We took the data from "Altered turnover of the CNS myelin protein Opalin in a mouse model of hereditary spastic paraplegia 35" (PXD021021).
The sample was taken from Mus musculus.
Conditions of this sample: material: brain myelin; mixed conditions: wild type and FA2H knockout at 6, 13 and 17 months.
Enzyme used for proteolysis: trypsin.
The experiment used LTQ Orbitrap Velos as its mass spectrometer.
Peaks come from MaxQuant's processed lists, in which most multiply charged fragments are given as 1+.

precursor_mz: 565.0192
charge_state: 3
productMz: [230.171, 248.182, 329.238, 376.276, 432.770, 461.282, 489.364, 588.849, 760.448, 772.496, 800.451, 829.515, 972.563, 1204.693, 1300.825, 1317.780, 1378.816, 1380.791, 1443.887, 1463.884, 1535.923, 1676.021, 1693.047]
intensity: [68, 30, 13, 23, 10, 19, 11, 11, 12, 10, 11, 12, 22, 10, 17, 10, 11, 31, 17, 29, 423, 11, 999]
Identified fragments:
376.276  y1
489.364  y2
772.496  y4
829.515  y5
1300.825  y7
432.770  b3^2+
461.282  b4^2+
1204.693  b6
1317.780  b7
1693.047  prec
230.171  cleaved tag
Proposed sequence: [TMT6plex]-YNK[TMT6plex]GPWLK[TMT6plex] 0.90
Elemental formula: C73[13C]12H132N15[15N]3O17
Precursor mass error: +1.5 ppm
Taxon: Mus musculus
Observed mass: 1692.036 Da